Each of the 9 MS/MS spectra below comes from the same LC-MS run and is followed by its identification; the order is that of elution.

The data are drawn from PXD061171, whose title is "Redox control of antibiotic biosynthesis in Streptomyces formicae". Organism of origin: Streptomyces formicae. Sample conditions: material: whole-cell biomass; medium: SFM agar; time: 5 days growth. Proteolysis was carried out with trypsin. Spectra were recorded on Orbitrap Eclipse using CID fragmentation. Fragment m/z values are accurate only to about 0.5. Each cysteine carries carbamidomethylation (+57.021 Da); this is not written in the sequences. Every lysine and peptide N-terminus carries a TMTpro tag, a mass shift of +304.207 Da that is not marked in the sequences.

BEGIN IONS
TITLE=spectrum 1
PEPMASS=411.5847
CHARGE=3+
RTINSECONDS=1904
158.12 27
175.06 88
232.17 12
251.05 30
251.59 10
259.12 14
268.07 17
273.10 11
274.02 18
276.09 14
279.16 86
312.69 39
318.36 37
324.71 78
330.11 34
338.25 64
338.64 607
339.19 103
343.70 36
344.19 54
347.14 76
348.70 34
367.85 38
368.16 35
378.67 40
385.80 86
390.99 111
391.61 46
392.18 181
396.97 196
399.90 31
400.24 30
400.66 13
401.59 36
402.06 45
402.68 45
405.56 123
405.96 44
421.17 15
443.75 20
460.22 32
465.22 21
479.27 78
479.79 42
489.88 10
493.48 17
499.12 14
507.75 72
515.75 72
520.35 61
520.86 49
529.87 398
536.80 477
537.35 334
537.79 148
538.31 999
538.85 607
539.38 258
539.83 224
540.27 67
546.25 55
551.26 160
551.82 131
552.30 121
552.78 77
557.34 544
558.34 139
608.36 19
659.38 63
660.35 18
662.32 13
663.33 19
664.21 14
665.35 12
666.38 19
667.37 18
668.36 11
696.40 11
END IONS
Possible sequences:
#1 SQRPLATR: 99%
Chemical formula: C46[13C]7H94N16[15N]2O15 | Cleavages seen: 7 of 7 | Protein: Aminopeptidase N (KY5_5922, A0A291QGK6) | Protein positions: 372-379 | Observed mass: 1231.732 Da
Ion assignments: 175.06 y1; 279.16 y5^2+; 338.64 b3^2+; 347.14 y3; 392.18 b1; 405.56 prec-H2O^3+; 443.75 b5^2+; 460.22 y4; 479.27 b6^2+; 520.35 b2; 529.87 b7^2+; 557.34 y5; 558.34 y5 isotope; 659.38 b3-NH3; 660.35 b3-NH3 isotope

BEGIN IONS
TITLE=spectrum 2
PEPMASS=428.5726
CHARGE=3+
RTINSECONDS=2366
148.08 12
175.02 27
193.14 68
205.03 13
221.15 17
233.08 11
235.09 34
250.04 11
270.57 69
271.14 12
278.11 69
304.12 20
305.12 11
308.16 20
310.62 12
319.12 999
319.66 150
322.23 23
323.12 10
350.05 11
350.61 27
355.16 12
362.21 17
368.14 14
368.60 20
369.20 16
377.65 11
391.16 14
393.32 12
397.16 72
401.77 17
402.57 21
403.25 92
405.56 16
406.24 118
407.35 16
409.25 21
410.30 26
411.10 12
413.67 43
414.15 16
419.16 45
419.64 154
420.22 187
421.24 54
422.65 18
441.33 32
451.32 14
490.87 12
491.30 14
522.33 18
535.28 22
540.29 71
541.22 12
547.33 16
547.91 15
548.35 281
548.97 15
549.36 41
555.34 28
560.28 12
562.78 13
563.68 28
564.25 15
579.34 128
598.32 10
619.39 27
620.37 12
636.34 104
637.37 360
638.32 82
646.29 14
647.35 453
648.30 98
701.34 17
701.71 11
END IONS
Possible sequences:
#1 DAGVPHVER: 99%
Chemical formula: C49[13C]7H91N15[15N]2O17 | Cleavages seen: 8 of 8 | Protein: N-acyl-L-amino acid amidohydrolase (KY5_1941c, A0A291Q5G9) | Protein positions: 50-58 | Observed mass: 1282.696 Da
Ion assignments: 270.57 y4^2+; 304.12 y2; 319.12 y5^2+; 397.16 y7^2+; 403.25 y3; 420.22 b1; 421.24 b1 isotope; 441.33 b6^2+; 540.29 y4; 541.22 y4 isotope; 548.35 b3; 555.34 b8^2+; 637.37 y5; 638.32 y5 isotope; 647.35 b4; 648.30 b4 isotope

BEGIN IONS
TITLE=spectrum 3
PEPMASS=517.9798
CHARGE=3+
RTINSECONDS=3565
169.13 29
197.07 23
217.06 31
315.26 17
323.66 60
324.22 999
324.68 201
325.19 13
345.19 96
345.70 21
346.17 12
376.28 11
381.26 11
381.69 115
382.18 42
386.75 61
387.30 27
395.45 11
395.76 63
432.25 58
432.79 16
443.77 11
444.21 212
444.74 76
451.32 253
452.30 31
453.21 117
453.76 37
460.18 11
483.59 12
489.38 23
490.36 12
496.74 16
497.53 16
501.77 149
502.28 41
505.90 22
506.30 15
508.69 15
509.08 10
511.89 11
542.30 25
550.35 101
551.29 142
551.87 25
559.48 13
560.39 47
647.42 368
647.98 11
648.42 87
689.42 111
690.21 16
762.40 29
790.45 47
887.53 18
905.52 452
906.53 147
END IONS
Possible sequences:
#1 AIAETDPVK: 99%
Chemical formula: C57[13C]14H120N12[15N]4O21 | Cleavages seen: 7 of 8 | Protein: Oligopeptide ABC transporter, periplasmic oligopeptide-binding protein OppA (KY5_5630, A0A291QGG7) | Protein positions: 520-528 | Observed mass: 1550.918 Da
Ion assignments: 324.22 y3^2+; 345.19 b4^2+; 381.69 y4^2+; 386.75 b5-H2O^2+; 395.76 b5^2+; 432.25 y5^2+; 444.21 b6-H2O^2+; 451.32 y1; 452.30 y1 isotope; 453.21 b6^2+; 489.38 b2; 501.77 b7^2+; 550.35 y2; 551.29 b8^2+; 560.39 b3; 647.42 y3; 689.42 b4; 762.40 y4; 790.45 b5; 905.52 b6; 906.53 b6 isotope

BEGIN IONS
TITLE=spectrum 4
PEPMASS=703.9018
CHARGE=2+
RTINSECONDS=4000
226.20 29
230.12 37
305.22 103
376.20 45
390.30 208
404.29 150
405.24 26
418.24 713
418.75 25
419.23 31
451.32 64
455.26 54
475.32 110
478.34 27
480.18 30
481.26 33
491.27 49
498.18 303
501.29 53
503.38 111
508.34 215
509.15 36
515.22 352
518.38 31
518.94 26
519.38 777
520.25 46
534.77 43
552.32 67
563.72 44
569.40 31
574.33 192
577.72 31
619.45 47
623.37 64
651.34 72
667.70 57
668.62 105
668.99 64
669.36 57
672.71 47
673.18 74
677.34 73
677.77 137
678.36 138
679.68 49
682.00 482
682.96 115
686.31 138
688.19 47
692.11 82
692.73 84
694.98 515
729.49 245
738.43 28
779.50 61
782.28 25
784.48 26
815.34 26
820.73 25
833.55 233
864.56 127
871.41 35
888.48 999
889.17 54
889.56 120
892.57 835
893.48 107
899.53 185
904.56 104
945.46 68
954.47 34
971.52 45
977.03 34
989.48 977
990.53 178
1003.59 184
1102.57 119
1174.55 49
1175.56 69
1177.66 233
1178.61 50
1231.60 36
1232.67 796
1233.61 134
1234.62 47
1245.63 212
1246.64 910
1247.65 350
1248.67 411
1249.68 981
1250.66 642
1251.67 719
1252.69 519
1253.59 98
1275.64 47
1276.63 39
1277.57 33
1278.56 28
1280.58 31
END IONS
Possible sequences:
#1 LTPLYPQDR: 99%
Chemical formula: C58[13C]7H104N14[15N]2O18 | Cleavages seen: 6 of 8 | Protein: Transcription termination factor Rho (rho, A0A291QGB5) | Protein positions: 389-397 | Observed mass: 1405.789 Da
Ion assignments: 390.30 a1; 418.24 y3; 491.27 a2; 498.18 y4-NH3; 501.29 b2-H2O; 515.22 y4; 519.38 b2; 520.25 b2 isotope; 678.36 y5; 694.98 prec-H2O^2+; 729.49 b4; 864.56 a5; 871.41 y7-NH3; 888.48 y7; 892.57 b5; 893.48 b5 isotope; 989.48 y8; 990.53 y8 isotope; 1232.67 b8; 1233.61 b8 isotope

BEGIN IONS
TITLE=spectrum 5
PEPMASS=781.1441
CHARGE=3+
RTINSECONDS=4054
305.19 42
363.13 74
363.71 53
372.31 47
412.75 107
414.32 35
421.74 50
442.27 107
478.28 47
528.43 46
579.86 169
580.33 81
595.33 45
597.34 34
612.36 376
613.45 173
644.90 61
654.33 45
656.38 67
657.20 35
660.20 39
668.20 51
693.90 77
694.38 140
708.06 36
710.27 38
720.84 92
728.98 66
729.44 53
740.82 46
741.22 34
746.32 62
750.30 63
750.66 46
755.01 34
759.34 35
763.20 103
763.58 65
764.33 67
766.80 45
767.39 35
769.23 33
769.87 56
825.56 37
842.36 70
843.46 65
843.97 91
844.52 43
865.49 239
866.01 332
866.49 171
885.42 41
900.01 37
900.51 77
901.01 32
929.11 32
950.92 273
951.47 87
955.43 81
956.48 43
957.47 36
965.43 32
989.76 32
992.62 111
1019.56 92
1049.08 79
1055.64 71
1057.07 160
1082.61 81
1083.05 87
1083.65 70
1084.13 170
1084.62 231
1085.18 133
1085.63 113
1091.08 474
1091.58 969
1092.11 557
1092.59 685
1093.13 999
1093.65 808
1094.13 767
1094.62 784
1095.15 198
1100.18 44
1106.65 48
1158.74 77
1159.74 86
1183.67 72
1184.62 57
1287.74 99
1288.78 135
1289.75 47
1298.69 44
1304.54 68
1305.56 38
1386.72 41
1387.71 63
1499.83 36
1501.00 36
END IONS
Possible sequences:
#1 HTLSVLVENKPGVLAR: 90%
Chemical formula: C93[13C]14H183N25[15N]4O28 | Cleavages seen: 9 of 15 | Protein: Acetolactate synthase small subunit (KY5_5672, A0A291QFX6) | Protein positions: 5-20 | Observed mass: 2340.410 Da
Ion assignments: 414.32 a1; 442.27 b1; 579.86 y8^2+; 612.36 y6; 613.45 y6 isotope; 656.38 b3; 657.20 b3 isotope; 694.38 y10^2+; 750.66 y11^2+; 842.36 b5; 843.97 y13^2+; 866.01 b10^2+; 900.01 y14^2+; 950.92 y15^2+; 955.43 b6; 956.48 b6 isotope; 1084.62 b15^2+; 1158.74 y8; 1183.67 b8; 1184.62 b8 isotope; 1287.74 y9; 1386.72 y10; 1499.83 y11; 1501.00 y11 isotope

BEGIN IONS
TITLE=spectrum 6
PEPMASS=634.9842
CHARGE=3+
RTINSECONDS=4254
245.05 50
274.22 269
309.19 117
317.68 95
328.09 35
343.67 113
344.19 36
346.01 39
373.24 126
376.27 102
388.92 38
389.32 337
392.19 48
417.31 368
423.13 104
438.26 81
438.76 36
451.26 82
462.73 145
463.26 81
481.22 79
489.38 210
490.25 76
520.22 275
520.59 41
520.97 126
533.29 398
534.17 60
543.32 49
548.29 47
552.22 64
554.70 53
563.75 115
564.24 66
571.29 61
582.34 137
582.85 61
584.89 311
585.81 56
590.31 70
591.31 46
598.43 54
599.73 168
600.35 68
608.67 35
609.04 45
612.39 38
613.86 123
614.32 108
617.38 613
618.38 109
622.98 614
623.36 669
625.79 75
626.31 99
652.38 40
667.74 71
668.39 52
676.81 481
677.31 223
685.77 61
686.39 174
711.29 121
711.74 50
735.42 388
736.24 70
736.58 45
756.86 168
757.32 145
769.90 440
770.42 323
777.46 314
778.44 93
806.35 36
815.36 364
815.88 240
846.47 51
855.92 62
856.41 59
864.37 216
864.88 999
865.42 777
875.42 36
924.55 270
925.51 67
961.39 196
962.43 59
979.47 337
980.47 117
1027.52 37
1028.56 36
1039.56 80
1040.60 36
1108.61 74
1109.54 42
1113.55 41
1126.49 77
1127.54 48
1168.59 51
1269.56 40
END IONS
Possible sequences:
#1 ALQCFDETTCVVR: 99%
Chemical formula: C74[13C]7H132N20[15N]2O26S2 | Cleavages seen: 12 of 12 | Observed mass: 1901.931 Da
Ion assignments: 274.22 y2; 317.68 y5^2+; 373.24 y3; 376.27 b1; 389.32 b4^2+; 462.73 b5^2+; 489.38 b2; 520.22 b6^2+; 533.29 y4; 534.17 y4 isotope; 563.75 y9^2+; 584.89 b7^2+; 617.38 b3; 618.38 b3 isotope; 626.31 b8-H2O^2+; 676.81 b9-H2O^2+; 735.42 y6; 736.24 y6 isotope; 756.86 b10-H2O^2+; 777.46 b4; 778.44 b4 isotope; 815.36 b11^2+; 846.47 y7-H2O; 864.37 y7; 864.88 b12^2+; 924.55 b5; 925.51 b5 isotope; 979.47 y8; 980.47 y8 isotope; 1039.56 b6; 1040.60 b6 isotope; 1126.49 y9; 1127.54 y9 isotope; 1168.59 b7

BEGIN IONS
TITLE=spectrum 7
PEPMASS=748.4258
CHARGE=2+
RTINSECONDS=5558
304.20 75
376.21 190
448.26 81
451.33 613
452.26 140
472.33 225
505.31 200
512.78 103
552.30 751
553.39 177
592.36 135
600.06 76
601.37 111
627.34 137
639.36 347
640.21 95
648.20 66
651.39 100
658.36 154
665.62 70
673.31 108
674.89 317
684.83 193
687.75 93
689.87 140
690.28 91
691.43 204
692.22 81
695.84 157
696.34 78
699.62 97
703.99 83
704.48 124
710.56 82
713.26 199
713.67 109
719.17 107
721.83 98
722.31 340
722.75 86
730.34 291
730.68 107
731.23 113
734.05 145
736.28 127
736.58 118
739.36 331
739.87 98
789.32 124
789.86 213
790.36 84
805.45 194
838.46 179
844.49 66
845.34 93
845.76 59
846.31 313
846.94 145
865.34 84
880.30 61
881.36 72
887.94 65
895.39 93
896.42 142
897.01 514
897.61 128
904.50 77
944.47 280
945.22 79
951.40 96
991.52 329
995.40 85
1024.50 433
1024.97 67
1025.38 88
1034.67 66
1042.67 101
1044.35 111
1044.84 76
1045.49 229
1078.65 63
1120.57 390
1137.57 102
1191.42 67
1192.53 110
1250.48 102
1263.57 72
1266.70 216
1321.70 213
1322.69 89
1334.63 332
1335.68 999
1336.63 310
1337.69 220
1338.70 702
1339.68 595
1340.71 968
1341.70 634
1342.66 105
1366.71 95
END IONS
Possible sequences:
#1 AESVFGELLAR: 99%
Chemical formula: C61[13C]7H111N15[15N]2O20 | Cleavages seen: 10 of 10 | Protein: Oxidoreductase, aldo/keto reductase family (KY5_6597c, A0A291QJJ9) | Protein positions: 68-78 | Observed mass: 1494.837 Da
Ion assignments: 376.21 b1; 472.33 y4; 505.31 b2; 592.36 b3; 601.37 y5; 658.36 y6; 673.31 b4-H2O; 691.43 b4; 739.36 prec-H2O^2+; 805.45 y7; 838.46 b5; 895.39 b6; 904.50 y8; 991.52 y9; 1024.50 b7; 1120.57 y10; 1137.57 b8; 1250.48 b9; 1321.70 b10; 1322.69 b10 isotope

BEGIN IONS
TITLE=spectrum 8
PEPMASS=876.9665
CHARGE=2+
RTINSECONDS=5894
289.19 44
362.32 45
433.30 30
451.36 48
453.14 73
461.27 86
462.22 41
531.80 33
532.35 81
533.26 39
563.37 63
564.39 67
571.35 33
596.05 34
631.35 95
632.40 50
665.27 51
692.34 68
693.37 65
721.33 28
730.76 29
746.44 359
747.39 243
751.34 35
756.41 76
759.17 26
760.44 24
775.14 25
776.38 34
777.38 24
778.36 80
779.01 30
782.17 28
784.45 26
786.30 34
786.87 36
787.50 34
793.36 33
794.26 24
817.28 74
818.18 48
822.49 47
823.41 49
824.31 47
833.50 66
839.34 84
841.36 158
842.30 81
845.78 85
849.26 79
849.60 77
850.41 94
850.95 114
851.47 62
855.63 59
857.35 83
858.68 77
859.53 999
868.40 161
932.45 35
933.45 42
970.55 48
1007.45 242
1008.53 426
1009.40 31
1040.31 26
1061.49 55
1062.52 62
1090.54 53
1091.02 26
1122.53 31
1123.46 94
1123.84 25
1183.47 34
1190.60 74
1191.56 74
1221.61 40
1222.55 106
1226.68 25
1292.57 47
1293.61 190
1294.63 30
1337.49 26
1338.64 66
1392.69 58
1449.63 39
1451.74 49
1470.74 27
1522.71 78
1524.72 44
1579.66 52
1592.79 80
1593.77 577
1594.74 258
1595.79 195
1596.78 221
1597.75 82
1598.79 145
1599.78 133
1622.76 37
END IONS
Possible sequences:
#1 GVAVDWEEFLAGR: 90%
Chemical formula: C74[13C]7H122N18[15N]2O23 | Cleavages seen: 8 of 12 | Protein: Malonyl CoA-acyl carrier protein transacylase (KY5_7335, A0A291QLL4) | Protein positions: 2390-2402 | Observed mass: 1751.918 Da
Ion assignments: 362.32 b1; 433.30 a2; 461.27 b2; 532.35 b3; 533.26 b3 isotope; 563.37 y5; 631.35 b4; 632.40 b4 isotope; 692.34 y6; 746.44 b5; 932.45 b6; 1007.45 y8; 1061.49 b7; 1122.53 y9; 1190.60 b8; 1221.61 y10; 1292.57 y11

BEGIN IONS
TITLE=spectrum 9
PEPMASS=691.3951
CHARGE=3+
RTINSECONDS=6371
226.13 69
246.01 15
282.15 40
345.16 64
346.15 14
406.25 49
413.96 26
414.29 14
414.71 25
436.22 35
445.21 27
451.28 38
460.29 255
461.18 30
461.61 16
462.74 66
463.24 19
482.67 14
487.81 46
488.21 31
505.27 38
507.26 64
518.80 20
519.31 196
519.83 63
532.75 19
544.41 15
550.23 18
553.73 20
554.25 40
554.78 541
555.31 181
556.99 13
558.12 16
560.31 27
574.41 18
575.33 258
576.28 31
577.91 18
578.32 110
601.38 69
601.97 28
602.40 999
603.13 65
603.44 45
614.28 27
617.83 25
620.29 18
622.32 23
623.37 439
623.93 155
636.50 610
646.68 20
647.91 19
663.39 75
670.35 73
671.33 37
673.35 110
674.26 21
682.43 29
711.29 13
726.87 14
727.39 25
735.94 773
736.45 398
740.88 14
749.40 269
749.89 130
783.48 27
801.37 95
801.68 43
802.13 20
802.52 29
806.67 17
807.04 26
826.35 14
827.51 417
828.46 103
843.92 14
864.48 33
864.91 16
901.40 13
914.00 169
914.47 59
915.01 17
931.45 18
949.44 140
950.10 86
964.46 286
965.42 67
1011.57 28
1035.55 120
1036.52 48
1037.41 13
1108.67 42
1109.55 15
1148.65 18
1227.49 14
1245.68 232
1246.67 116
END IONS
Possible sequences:
#1 TPVPQPLAYLIDDVAR: 99%
Chemical formula: C89[13C]7H155N21[15N]2O27 | Cleavages seen: 12 of 15 | Protein: Putative DNA-binding protein (KY5_3644, A0A291QAL0) | Protein positions: 615-630 | Observed mass: 2071.163 Da
Ion assignments: 345.16 y3; 406.25 b1; 460.29 y4; 461.18 y4 isotope; 519.31 b7^2+; 554.78 b8^2+; 575.33 y5; 576.28 y5 isotope; 602.40 b3; 623.37 y11^2+; 636.50 b9^2+; 670.35 y6-H2O; 735.94 y13^2+; 749.40 b11^2+; 783.48 y7-H2O; 801.37 y7; 807.04 b12^2+; 827.51 b5; 828.46 b5 isotope; 864.48 b13^2+; 914.00 b14^2+; 949.44 b15^2+; 964.46 y8; 965.42 y8 isotope; 1035.55 y9; 1036.52 y9 isotope; 1108.67 b8; 1109.55 b8 isotope; 1148.65 y10; 1245.68 y11; 1246.67 y11 isotope